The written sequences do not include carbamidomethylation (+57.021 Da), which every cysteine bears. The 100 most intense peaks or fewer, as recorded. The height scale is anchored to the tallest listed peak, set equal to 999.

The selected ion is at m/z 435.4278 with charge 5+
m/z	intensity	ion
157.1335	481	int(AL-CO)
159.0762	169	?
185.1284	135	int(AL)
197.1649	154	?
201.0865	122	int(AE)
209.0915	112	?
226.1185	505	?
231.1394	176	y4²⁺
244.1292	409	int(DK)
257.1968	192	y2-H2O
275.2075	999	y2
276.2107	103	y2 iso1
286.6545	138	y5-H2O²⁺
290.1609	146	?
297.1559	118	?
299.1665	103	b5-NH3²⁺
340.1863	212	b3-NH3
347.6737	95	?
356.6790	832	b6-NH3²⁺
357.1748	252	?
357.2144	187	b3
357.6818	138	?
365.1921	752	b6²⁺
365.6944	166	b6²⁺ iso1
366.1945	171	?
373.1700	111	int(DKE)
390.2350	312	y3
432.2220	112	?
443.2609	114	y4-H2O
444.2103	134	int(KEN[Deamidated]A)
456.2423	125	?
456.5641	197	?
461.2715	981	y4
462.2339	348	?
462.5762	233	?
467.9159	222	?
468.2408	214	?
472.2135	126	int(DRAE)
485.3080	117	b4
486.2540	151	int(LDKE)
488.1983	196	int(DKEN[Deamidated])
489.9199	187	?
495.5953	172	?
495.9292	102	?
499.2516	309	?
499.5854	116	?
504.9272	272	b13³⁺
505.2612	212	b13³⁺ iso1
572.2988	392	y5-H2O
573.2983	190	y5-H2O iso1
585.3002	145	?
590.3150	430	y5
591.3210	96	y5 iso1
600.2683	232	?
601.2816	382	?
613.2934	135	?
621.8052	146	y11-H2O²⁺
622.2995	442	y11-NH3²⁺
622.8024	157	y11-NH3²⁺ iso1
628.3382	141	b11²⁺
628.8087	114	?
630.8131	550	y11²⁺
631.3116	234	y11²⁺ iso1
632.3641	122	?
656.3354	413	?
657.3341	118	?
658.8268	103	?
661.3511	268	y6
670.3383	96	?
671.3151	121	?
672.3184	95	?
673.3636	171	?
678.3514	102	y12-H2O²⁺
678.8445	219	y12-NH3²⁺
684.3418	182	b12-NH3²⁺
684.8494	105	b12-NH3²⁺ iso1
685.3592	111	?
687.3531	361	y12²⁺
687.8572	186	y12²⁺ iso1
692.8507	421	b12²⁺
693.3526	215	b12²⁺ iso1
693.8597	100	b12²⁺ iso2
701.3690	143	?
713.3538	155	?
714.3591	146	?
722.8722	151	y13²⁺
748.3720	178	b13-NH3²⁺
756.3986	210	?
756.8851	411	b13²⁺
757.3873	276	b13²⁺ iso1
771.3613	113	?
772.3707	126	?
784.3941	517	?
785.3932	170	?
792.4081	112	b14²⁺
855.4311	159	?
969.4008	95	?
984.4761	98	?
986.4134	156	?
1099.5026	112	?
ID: KLDKEN[Deamidated]ALDRAEQAEADKK
Certainty: weak, 50%
Alternative assignments: KLDKEN[Deamidated]AIDRAEQAEADKK (weak, 50%)

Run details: Taxonomy: Homo sapiens. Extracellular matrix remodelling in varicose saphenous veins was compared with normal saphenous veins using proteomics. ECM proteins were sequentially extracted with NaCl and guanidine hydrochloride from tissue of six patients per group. Conditions of this sample: material: saphenous vein tissue; clinical group: normal saphenous vein; extract: 4 M guanidine hydrochloride extract. Fragmentation mode: HCD.